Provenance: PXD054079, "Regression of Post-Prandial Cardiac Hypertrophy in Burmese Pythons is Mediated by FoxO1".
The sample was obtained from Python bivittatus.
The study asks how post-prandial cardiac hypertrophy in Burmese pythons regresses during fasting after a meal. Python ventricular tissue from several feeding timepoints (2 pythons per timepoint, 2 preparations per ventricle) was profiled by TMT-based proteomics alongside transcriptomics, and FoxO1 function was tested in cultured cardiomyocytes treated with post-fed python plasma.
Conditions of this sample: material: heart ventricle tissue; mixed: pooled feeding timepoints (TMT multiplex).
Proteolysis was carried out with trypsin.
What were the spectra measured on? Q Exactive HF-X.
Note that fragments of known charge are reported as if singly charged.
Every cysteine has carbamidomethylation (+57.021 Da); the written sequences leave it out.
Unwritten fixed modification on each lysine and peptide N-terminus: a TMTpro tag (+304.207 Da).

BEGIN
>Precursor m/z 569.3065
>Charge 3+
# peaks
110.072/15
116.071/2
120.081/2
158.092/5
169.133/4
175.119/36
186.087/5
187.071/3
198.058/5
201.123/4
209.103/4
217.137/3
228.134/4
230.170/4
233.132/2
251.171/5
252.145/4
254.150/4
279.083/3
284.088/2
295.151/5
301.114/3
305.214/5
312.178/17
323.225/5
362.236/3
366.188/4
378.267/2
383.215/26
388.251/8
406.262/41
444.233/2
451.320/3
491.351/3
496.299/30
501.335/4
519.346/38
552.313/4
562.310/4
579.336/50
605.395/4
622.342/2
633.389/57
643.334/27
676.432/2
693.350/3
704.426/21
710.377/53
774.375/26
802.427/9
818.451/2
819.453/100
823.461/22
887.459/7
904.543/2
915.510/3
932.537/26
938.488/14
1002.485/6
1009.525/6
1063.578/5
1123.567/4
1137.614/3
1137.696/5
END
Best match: TLNADLMM[+15.9949]LAHR
Confidence: 99%
Mods: oxidation on M8; Chemical formula: C66[13C]7H125N19[15N]2O21S2; Precursor error: +0.0 ppm; Explained intensity: 90%; Bond coverage: 11 of 11; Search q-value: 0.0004; Protein match: Laminin subunit alpha-2-like (LOC103060428, A0A9F2WHX4); Location: 37-48
Annotation: 819.453 b5; 633.389 b3; 710.377 y6-CH4SO; 579.336 y5-CH4SO; 406.262 b1; 519.346 b2; 175.119 y1; 496.299 y4; 643.334 y5; 383.215 y3; 932.537 b6; 774.375 y6; 823.461 y7-CH4SO; 704.426 b4; 312.178 y2; 110.072 immonium H; 938.488 y8-CH4SO; 802.427 b5-NH3; 887.459 y7; 1009.525 y9-CH4SO; 1002.485 y8; 295.151 y2-NH3; 305.214 whole tag; 158.092 y1-NH3; 1063.578 b7; 186.087 internal-NA; 501.335 b2-H2O; 366.188 y3-NH3; 228.134 internal-LN; 605.395 a3; 1123.567 y10-CH4SO; 209.103 internal-AH; 301.114 internal-NAD; 491.351 a2; 187.071 internal-AD; 915.510 b6-NH3; 279.083 internal-MM[+15.9949]; 378.267 a1; 904.543 a6; 676.432 a4; 444.233 y7²⁺